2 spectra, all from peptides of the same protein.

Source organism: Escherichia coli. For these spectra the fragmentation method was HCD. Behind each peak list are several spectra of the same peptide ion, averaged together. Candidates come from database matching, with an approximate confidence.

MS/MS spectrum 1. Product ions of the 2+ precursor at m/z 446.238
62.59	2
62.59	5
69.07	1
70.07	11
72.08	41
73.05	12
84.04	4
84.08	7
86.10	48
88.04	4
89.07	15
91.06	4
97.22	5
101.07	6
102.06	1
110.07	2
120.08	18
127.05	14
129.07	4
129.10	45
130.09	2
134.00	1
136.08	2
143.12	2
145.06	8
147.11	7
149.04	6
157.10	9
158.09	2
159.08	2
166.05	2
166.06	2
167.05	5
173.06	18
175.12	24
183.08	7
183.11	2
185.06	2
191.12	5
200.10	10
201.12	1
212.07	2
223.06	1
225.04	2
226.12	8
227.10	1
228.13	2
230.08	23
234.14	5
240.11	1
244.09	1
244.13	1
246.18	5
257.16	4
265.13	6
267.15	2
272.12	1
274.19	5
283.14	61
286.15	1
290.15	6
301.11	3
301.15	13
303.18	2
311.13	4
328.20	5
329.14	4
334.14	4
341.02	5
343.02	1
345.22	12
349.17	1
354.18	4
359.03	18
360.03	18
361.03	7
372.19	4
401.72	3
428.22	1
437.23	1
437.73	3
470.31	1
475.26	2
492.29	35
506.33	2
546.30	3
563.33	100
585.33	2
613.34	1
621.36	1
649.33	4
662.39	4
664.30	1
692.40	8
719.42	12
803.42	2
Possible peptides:
1. GDGVAFAVR, probability 99%
Peak annotations:
| m/z | ion |
|---|---|
| 563.33 | y5 |
| 129.10 | internal GV-CO |
| 72.08 | immonium V |
| 492.29 | y4 |
| 175.12 | y1 |
| 230.08 | b3 |
| 120.08 | immonium F |
| 173.06 | b2 |
| 301.15 | a4 |
| 345.22 | y3 |
| 719.42 | y7 |
| 157.10 | internal GV |
| 145.06 | a2 |
| 290.15 | internal AFA |
| 328.20 | y3-NH3 |
| 274.19 | y2 |
| 257.16 | y2-NH3 |
| 662.39 | y6 |
| 329.14 | b4 |
| 311.13 | b4-H2O |
| 88.04 | immonium D |
| 546.30 | y5-NH3 |
| 228.13 | internal GVA |
| 158.09 | y1-NH3 |
| 475.26 | y4-NH3 |
| 212.07 | b3-H2O |
| 437.23 | precursor-H2O²⁺ |
| 272.12 | internal DGV |

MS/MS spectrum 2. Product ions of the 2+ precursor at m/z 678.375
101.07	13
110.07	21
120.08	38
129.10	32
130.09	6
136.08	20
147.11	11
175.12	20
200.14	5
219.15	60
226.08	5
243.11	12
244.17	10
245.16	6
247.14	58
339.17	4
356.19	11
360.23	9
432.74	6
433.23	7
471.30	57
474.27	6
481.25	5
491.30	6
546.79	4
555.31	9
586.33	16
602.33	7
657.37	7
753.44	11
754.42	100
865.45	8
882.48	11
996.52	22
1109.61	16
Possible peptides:
1. FVLNQPAN[Deamidated]ARPK, probability 99%
Peak annotations:
| m/z | ion |
|---|---|
| 754.42 | y7 |
| 219.15 | a2 |
| 247.14 | b2 |
| 471.30 | y4 |
| 120.08 | immonium F |
| 129.10 | y1-H2O |
| 996.52 | y9 |
| 1109.61 | y10 |
| 586.33 | y5 |
| 101.07 | immonium Q |
| 243.11 | internal NQ |
| 147.11 | y1 |
| 356.19 | internal LNQ |
| 882.48 | y8 |
| 244.17 | y2 |
| 555.31 | y10²⁺ |
| 360.23 | b3 |
| 865.45 | y8-NH3 |
| 433.23 | y8-NH3²⁺ |
| 602.33 | b5 |
| 657.37 | y6 |
| 474.27 | b4 |
| 130.09 | y1-NH3 |
| 546.79 | y10-NH3²⁺ |

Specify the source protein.
PTS system trehalose-specific EIIBC component (treB, P36672).

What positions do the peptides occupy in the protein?
FVLNQPANARPK (35-46), GDGVAFAVR (286-294).

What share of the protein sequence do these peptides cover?
The peptides cover 21 of the 473 residues, i.e. 4%.